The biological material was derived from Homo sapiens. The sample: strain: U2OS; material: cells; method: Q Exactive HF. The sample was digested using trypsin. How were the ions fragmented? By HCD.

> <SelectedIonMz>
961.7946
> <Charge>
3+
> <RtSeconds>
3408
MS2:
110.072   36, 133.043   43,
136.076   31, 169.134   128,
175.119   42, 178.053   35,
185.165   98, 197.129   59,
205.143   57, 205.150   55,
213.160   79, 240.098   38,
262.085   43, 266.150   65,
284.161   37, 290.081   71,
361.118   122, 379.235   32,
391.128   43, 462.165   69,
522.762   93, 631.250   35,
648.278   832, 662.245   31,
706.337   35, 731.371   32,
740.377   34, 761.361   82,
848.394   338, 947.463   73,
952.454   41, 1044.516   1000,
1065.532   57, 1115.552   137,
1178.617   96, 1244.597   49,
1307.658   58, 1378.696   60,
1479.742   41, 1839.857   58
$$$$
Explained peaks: 175.119: y1 +R, 648.278: y5, 761.361: y6 +I, 848.394: y7 +S, 947.463: y8 +V, 1044.516: y9 +P, 522.762: y9^2, 1115.552: y10 +A, 1244.597: y11 +E, 213.160: b2 +VL, 952.454: b9, 1065.532: b10 +I, 1178.617: b11 +I, 1307.658: b12 +E, 1378.696: b13 +A, 1479.742: b14 +T, 740.377: b14^2, 1839.857: b17 +C[Carbamidomethyl]EA, 631.250: y5-17, 731.371: b14-18^2, 185.165: a2, 169.134: PV-28 internal, 197.129: PV internal, 262.085: TC[Carbamidomethyl] internal, 266.150: PVS-18 internal, 284.161: PVS internal, 290.081: C[Carbamidomethyl]E internal, 361.118: C[Carbamidomethyl]EA internal, 391.128: TC[Carbamidomethyl]E internal, 462.165: EATC[Carbamidomethyl] internal, 110.072: Imm-H, 133.043: Imm-C(cam)
Possible identities:
1) VLNSSENAHIIEATC[Carbamidomethyl]EAPVSIPC[Carbamidomethyl]SER (confidence 99%)
Precursor error: +2.8 ppm
Cleavages seen: 15 of 25
From protein: Zinc finger protein 518B (ZNF518B, Q9C0D4)
Residues: 780-805
Observed mass: 2882.362 Da
Residues whose order the peaks leave open: V1-L2, N3-H9, P22-E25